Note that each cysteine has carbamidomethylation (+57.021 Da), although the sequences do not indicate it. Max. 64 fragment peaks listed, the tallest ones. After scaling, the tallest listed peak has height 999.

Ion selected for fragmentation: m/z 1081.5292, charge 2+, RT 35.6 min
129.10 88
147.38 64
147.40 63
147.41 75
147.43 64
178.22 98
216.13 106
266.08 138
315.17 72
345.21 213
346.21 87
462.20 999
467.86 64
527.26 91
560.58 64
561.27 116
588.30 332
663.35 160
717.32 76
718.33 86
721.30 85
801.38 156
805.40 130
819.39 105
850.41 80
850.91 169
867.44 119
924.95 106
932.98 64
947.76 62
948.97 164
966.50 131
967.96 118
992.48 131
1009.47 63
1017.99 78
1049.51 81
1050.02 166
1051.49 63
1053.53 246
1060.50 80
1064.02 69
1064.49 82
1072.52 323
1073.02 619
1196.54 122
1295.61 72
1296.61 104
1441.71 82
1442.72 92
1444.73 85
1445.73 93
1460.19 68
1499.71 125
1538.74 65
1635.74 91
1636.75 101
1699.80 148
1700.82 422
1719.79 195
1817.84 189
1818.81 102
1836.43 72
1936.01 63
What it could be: {"AGVSKGYGFVTFETQEDAQK": "90%"}
Calculated mass: 2161.0328 Da
Fragment ions: y1-H2O (129.10) | b4 (315.17) | y3 (346.21) | b7 (663.35) | y7-H2O (801.38) | y7 (819.39) | b9-NH3 (850.41) | b9 (867.44) | b10 (966.50) | y17 2+ (967.96) | prec-H2O 2+ (1072.52) | prec-NH3 2+ (1073.02) | y10 (1196.54) | y11 (1295.61) | y11 iso1 (1296.61) | y13 (1499.71) | y15 (1719.79)

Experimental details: Experimental condition: run type: standard. Note that fragmentation was by HCD. Origin: chemical peptide synthesis.